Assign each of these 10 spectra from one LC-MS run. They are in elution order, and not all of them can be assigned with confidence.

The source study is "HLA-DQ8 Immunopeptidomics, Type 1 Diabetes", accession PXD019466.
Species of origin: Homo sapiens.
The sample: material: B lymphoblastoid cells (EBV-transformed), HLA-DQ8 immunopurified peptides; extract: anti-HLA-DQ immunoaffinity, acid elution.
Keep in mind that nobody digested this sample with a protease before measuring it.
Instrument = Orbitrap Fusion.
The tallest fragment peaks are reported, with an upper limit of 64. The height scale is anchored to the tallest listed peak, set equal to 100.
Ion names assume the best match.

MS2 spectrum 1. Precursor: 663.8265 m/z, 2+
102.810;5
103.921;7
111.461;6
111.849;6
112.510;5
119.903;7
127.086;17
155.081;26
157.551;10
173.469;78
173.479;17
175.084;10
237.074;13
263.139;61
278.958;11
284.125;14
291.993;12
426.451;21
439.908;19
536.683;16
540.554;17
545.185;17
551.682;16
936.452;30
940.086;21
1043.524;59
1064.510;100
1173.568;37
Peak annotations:
ion	m/z
y2+ +PF	263.139
y10+	1043.524
b2+ +GP	155.081
b3+ +E	284.125
b10+	936.452
b11+ +Q	1064.510
a2+	127.086
Peptide: GPEGGGVRPEQPF (fairly confident, 90%)
Explained intensity: 47%; Cleavages seen: 4 of 12

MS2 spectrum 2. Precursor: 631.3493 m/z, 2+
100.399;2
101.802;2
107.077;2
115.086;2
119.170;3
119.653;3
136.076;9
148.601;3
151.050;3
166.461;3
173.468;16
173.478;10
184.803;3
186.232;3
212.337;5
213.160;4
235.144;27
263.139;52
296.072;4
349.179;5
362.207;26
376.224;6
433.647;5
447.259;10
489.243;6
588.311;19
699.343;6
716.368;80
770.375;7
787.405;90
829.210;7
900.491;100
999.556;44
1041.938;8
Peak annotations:
ion	m/z
y4+	489.243
y5+ +V	588.311
y7+ +GA	716.368
y8+ +A	787.405
y9+ +L	900.491
y10+ +V	999.556
b2+ +VY	263.139
b3+ +V	362.207
y7-NH3+	699.343
y8-NH3+	770.375
a2+	235.144
internal VL	213.160
internal YVL	376.224
internal YVLA	447.259
imm. Y	136.076
Peptide: VYVLAGAVAREN (confident, 99%)
Explained intensity: 84%; Cleavages seen: 6 of 11

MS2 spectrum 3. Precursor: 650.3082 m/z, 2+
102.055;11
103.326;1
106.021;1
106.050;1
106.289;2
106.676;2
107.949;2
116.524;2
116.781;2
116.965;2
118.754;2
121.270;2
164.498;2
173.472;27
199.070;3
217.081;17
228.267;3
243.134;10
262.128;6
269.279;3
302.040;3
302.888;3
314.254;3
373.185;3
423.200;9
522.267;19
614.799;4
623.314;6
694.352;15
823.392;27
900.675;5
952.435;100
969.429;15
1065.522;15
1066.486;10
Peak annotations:
ion	m/z
y1+ +S	106.050
b4+	423.200
b5+ +V	522.267
b6+ +T	623.314
b7+ +A	694.352
b8+ +E	823.392
b9+ +E	952.435
b10+ +L	1065.522
y2-H2O+	217.081
internal EL	243.134
imm. E	102.055
Peptide: HDGIVTAEELES (confident, 99%)
Explained intensity: 69%; Cleavages seen: 8 of 11

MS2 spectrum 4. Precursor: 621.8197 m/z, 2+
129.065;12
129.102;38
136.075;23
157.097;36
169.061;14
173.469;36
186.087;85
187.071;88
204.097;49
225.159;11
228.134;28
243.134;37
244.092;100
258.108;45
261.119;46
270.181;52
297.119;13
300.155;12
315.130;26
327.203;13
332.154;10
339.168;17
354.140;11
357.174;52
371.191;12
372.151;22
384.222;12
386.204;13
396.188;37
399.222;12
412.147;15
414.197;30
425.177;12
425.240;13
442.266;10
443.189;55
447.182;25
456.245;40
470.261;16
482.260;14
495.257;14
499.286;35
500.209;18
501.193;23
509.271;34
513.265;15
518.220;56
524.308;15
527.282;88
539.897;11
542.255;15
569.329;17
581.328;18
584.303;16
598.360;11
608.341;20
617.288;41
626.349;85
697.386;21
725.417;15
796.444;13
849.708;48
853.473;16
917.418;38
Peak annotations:
ion	m/z
y2+ +QG	204.097
y3+ +G	261.119
y5+ +GE	447.182
y6+ +A	518.220
y7+ +V	617.288
b2+ +GV	157.097
b3+ +L	270.181
b4+ +E	399.222
b5+ +G	456.245
b6+ +A	527.282
b7+ +V	626.349
b8+ +V	725.417
b10+ +AG	853.473
y2-H2O+	186.087
y2-NH3+	187.071
y3-NH3+	244.092
y4-H2O+	372.151
y6-H2O+	500.209
y6-NH3+	501.193
b6-H2O+	509.271
b7-H2O+	608.341
a2+	129.102
a6+	499.286
internal GA	129.065
internal GAV	228.134
internal LE	243.134
internal EGA	258.108
internal EGQ-H2O	297.119
internal LEG	300.155
internal EGQ	315.130
internal GAVV	327.203
internal EGAV	357.174
internal LEGA	371.191
Peptide: GVLEGAVVAGEGQG (confident, 99%)
Explained intensity: 68%; Cleavages seen: 11 of 13

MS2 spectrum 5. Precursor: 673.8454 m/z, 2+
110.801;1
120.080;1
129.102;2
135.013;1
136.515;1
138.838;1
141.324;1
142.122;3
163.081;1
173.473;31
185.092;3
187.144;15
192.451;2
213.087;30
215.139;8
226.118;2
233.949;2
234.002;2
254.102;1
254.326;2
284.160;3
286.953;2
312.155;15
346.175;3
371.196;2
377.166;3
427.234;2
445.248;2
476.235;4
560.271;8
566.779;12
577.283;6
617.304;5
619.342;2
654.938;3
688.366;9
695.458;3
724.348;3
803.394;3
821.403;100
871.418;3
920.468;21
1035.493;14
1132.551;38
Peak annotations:
ion	m/z
y3+ +DKD	377.166
y4+ +V	476.235
y5+ +T	577.283
y6+ +F	724.348
y7+ +P	821.403
y8+ +V	920.468
y9+ +D	1035.493
y10+ +P	1132.551
y10++	566.779
y11++ +T	617.304
b2+ +IT	215.139
y7-H2O+	803.394
a2+	187.144
internal PD-CO	185.092
internal PD	213.087
internal PDV	312.155
internal PFT	346.175
internal PFTVD	560.271
internal PFTVDK	688.366
imm. F	120.080
Peptide: ITPDVPFTVDKD (confident, 99%)
Explained intensity: 80%; Cleavages seen: 9 of 11

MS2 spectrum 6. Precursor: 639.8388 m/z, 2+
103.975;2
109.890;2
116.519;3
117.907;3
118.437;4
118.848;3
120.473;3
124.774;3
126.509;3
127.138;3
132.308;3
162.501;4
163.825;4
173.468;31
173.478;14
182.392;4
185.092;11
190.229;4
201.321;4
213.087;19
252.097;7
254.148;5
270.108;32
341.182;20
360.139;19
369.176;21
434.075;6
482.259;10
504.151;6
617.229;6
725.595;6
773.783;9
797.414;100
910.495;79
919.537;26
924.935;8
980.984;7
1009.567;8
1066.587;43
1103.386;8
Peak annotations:
ion	m/z
y3+ +PDE	360.139
y7+	797.414
y8+ +I	910.495
y9+ +V	1009.567
y10+ +G	1066.587
b2+ +DP	213.087
b3+ +G	270.108
b4+ +V	369.176
b5+ +I	482.259
b9+	919.537
b3-H2O+	252.097
a2+	185.092
a4+	341.182
internal PGV	254.148
Peptide: DPGVIPRALPDE (fairly confident, 90%)
Explained intensity: 73%; Cleavages seen: 5 of 11

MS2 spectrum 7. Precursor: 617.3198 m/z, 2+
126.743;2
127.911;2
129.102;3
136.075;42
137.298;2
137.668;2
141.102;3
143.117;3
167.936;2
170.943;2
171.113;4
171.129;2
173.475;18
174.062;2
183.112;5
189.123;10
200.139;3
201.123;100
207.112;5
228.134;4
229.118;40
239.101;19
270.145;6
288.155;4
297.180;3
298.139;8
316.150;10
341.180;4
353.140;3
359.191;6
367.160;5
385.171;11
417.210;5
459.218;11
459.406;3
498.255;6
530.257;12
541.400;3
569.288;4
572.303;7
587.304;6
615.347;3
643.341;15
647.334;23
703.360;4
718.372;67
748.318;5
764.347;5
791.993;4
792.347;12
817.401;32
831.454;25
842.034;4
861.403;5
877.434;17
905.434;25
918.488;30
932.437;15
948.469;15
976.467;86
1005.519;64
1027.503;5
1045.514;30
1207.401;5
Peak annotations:
ion	m/z
y2+ +LG	189.123
y7+	647.334
y8+ +A	718.372
y9+ +L	831.454
y10+ +S	918.488
y11+ +S	1005.519
b2+ +DL	229.118
b3+ +S	316.150
b6+ +SLA	587.304
b11+	1045.514
y2-H2O+	171.113
y3-H2O+	228.134
b3-H2O+	298.139
b4-H2O+	385.171
b5-H2O+	498.255
b6-H2O+	569.288
b11-H2O+	1027.503
a2+	201.123
a3+	288.155
internal AK	200.139
internal SSLA	359.191
Peptide: DLSSLAKSEGGLG (confident, 98%)
Explained intensity: 52%; Cleavages seen: 6 of 12

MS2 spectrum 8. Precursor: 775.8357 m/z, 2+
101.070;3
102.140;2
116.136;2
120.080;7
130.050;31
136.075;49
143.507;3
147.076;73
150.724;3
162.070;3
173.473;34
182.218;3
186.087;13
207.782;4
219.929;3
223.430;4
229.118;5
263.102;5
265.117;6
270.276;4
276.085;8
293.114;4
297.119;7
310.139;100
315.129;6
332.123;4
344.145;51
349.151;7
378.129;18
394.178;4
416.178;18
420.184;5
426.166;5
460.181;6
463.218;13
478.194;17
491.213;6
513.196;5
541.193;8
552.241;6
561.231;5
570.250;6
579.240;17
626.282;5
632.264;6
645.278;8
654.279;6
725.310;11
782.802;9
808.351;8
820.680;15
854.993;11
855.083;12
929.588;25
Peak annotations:
ion	m/z
y1+ +Q	147.076
y2+ +Y	310.139
y6+	725.310
b2+ +LD	229.118
b3+ +D	344.145
b4+ +F	491.213
b5+ +Y	654.279
y1-NH3+	130.050
y2-NH3+	293.114
y3-H2O+	420.184
y4-NH3+	478.194
b7-H2O+	808.351
a4+	463.218
a5+	626.282
internal GQ	186.087
internal DF	263.102
internal YT	265.117
internal EGQ-H2O	297.119
internal EGQ	315.129
internal GQY	349.151
internal DDF	378.129
internal TEGQ	416.178
internal DFY	426.166
internal DDFY	541.193
imm. Q	101.070
imm. F	120.080
imm. Y	136.075
Peptide: LDDFYTATEGQYQ (confident, 98%)
Explained intensity: 70%; Cleavages seen: 7 of 12

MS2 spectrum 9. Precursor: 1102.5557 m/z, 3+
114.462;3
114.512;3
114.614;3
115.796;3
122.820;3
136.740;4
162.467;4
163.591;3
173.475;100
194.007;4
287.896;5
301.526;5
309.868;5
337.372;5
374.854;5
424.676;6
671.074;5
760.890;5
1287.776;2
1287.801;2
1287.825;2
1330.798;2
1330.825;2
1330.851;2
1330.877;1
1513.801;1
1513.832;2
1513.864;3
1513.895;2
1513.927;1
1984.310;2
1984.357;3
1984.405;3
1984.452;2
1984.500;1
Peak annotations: no ion series assigned
Peptide: no peptide assigned

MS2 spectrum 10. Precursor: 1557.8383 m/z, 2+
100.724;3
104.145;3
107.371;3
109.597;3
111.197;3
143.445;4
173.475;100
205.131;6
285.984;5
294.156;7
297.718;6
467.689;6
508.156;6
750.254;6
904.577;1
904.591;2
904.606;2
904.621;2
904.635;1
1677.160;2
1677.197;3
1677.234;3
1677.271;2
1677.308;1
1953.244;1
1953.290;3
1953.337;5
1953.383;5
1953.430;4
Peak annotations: no ion series assigned
Peptide: not identified